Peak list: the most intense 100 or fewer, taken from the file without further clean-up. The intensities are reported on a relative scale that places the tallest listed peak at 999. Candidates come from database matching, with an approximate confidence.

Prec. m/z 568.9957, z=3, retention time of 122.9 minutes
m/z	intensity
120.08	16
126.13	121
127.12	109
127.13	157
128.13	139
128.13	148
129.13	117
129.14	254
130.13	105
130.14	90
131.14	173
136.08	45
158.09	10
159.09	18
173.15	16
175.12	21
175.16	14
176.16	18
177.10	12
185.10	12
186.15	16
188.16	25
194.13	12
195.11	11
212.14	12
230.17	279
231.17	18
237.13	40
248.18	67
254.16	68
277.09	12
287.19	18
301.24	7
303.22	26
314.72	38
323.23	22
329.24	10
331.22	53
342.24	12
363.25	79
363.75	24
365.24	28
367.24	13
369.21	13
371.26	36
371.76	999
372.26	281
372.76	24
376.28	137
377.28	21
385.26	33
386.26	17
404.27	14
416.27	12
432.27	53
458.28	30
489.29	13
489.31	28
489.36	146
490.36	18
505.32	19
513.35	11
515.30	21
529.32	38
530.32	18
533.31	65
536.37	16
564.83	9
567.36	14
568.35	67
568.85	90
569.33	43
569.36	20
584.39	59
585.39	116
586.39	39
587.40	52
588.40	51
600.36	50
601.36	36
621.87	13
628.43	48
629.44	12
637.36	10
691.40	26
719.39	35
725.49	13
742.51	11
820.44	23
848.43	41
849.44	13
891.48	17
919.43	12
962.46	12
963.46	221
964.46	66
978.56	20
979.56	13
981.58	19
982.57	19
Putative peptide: [+229.1629]-TTTWEDPRLK[+229.1629], confident, 99%
Modifications: a TMT 6/10/11-plex tag on the N-terminus and a TMT 6/10/11-plex tag on K10; Calculated monoisotopic mass: 1703.9612 Da; Error: +2.4 ppm; Bond coverage: 9 of 9; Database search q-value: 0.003; Order taken from the database: none
Labelled peaks:
126.13 → reporter ion
127.12 → reporter ion
127.13 → reporter ion
128.13 → reporter ion
128.13 → reporter ion
129.13 → reporter ion
129.14 → reporter ion
130.13 → reporter ion
130.14 → reporter ion
131.14 → reporter ion
159.09 → immonium W
230.17 → whole tag
231.17 → whole tag M+1
254.16 → PR internal
303.22 → a(1)
314.72 → y(3)-NH3++
323.23 → y(3)++
331.22 → b(1)
363.25 → y(4)-NH3++
363.75 → y(4)-NH3++ M+1
367.24 → PRL internal
371.76 → y(4)++
372.26 → y(4)++ M+1
372.76 → y(4)++ M+2
376.28 → y(1)
377.28 → y(1) M+1
404.27 → a(2)
432.27 → b(2)
489.36 → y(2)
490.36 → y(2) M+1
505.32 → a(3)
515.30 → b(3)-H2O
533.31 → b(3)
628.43 → y(3)-NH3
629.44 → y(3)-NH3 M+1
637.36 → y(8)++
691.40 → a(4)
719.39 → b(4)
725.49 → y(4)-NH3
742.51 → y(4)
820.44 → a(5)
848.43 → b(5)
849.44 → b(5) M+1
963.46 → b(6)
964.46 → b(6) M+1

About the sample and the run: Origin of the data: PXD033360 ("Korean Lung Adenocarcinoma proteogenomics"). Species: Homo sapiens. Conditions of this sample: material: lung tissue; clinical group: never-smoker lung adenocarcinoma without EGFR or ALK alteration; extract: tryptic peptides, high-pH reversed-phase fraction, global proteome; fraction: 21. Cleavage enzyme: trypsin. The peptide ions were fragmented by HCD; the mass spectrometer was Q Exactive.